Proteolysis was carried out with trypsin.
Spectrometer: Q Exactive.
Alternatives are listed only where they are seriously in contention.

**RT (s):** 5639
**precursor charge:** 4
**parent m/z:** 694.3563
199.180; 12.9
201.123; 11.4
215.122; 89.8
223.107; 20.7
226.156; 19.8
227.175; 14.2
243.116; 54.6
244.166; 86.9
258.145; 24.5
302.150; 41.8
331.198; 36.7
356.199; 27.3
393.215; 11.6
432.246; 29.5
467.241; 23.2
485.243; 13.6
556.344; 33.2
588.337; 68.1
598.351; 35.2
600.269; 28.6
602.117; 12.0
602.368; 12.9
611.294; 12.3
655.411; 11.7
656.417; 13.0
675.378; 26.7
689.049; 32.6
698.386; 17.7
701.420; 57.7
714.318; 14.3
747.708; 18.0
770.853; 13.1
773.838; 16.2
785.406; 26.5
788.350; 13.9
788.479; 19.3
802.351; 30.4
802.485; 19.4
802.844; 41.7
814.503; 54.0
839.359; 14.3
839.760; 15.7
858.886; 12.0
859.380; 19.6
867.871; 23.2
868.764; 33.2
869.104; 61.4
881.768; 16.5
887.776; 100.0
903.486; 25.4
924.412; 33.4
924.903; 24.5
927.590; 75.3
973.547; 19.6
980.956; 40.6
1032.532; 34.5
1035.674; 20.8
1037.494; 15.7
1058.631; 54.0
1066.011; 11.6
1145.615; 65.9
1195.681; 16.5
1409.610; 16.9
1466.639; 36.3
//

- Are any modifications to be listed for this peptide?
  Negative.

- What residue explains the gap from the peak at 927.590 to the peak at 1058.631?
  That is a gap of 131.041, so it matches methionine (M) (residue mass 131.040).

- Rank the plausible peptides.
  IGSYLGREEGWMAEHMLILGVTSPK
Confidence: confident
Alternatives: none close

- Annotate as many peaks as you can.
  int. LI-CO	199.180
int. VT	201.123
y2-H2O	226.156
int. LI	227.175
y2	244.166
b3	258.145
y3	331.198
y4	432.246
y6	588.337
y11++	598.351
y13++	698.386
y7	701.420
y20+++	747.708
y21+++	785.406
y8	814.503
y22+++	839.760
b15++	858.886
y23+++	868.764
y23+++ M+1	869.104
y24+++	887.776
b16++	924.412
y9	927.590
b17++	980.956
b18++	1037.494
y10	1058.631
y11	1195.681

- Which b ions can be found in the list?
  b3, b15, b16, b17 and b18.

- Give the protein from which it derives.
  Phosphoenolpyruvate carboxykinase [GTP] (pckG, Q1DCV2), residues 225 to 249.

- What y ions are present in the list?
  y2, y3, y4, y6, y7, y8, y9, y10, y11, y13, y20, y21, y22, y23 and y24.